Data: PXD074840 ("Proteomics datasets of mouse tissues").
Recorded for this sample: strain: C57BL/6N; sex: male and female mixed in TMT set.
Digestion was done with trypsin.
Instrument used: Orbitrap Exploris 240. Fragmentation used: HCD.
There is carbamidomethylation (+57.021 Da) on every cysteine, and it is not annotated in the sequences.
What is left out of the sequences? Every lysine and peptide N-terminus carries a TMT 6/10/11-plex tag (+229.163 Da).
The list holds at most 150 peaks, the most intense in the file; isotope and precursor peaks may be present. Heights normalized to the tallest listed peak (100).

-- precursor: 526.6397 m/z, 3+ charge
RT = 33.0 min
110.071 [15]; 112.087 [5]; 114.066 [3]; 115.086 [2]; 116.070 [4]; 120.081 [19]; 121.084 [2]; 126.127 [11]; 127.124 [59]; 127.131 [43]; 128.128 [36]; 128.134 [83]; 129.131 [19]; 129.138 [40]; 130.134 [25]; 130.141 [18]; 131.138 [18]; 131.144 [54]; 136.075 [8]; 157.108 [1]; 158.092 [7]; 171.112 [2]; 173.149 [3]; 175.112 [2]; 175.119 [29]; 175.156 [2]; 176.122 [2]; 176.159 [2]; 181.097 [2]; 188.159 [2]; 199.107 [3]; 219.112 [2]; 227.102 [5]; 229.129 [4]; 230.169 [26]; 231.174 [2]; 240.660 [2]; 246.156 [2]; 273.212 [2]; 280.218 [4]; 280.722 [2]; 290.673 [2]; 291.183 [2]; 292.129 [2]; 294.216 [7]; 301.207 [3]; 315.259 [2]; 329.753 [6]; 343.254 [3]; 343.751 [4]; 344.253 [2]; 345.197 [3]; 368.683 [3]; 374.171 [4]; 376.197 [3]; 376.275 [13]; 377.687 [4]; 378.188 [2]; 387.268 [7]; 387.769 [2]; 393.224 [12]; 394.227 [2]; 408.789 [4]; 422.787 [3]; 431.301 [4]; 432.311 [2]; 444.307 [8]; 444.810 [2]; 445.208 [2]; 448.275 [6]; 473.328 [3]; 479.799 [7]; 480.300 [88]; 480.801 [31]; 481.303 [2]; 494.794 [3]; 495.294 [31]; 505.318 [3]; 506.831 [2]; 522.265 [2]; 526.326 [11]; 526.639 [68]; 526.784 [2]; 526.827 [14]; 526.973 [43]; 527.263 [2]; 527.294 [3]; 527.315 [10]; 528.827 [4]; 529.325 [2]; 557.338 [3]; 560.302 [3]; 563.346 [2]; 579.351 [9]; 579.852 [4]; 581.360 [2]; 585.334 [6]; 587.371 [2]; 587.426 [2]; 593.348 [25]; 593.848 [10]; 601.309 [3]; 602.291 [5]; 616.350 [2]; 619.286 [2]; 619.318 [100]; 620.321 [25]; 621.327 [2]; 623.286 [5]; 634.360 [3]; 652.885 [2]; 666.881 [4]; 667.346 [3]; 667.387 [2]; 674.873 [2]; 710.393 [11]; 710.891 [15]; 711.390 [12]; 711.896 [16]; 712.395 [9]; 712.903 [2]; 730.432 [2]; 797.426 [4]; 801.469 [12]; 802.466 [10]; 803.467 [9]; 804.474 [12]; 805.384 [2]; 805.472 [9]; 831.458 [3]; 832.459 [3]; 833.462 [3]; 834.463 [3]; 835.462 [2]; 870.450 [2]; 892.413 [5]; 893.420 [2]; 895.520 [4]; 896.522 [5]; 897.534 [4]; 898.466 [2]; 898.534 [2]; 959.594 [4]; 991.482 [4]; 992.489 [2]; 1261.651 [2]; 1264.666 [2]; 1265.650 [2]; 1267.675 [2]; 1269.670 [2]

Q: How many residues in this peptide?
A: Peptide length = 10 residues.

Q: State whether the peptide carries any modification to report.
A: No modification to report.

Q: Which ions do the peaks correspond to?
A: 175.12 y1 +R, 246.16 y2 +A, 393.22 y3 +F, 522.27 y4 +E, 619.32 y5 +P, 805.38 y7 +AD, 892.41 y8 +S, 991.48 y9 +V, 587.43 b1 +K, 294.22 b1++, 343.75 b2++ +V, 387.27 b3++ +S, 422.79 b4++ +A, 959.59 b5 +D, 480.30 b5++, 528.83 b6++ +P, 593.35 b7++ +E, 666.88 b8++ +F, 157.11 y1-H2O, 158.09 y1-NH3, 229.13 y2-NH3, 376.20 y3-NH3, 601.31 y5-H2O, 602.29 y5-NH3, 526.64 prec+++, 199.11 internal PE-CO, 219.11 internal FA, 227.10 internal PE, 374.17 internal PEF, 445.21 internal PEFA, 112.09 imm(R-NH3), 120.08 imm(F), 230.17 tag ion, 126.13 reporter ion, 127.12 reporter ion, 127.13 reporter ion, 128.13 reporter ion, 128.13 reporter ion, 129.13 reporter ion, 129.14 reporter ion, 130.13 reporter ion, 130.14 reporter ion, 131.14 reporter ion, 131.14 reporter ion, 121.08 imm(F) iso1, 176.12 y1 iso1, 231.17 tag ion iso1, 344.25 b2++ iso1, 387.77 b3++ iso1, 394.23 y3 iso1, 480.80 b5++ iso1, 481.30 b5++ iso2, 526.97 prec+++ iso1, 529.33 b6++ iso1, 593.85 b7++ iso1, 620.32 y5 iso1, 621.33 y5 iso2, 667.39 b8++ iso1, 893.42 y8 iso1, 992.49 y9 iso1

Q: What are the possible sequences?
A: KVSADPEFAR
Match probability: 99%

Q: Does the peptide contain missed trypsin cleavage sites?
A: Yes, 1; the enzyme did not cut after K1.

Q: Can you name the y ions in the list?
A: y1, y2, y3, y4, y5, y7, y8 and y9.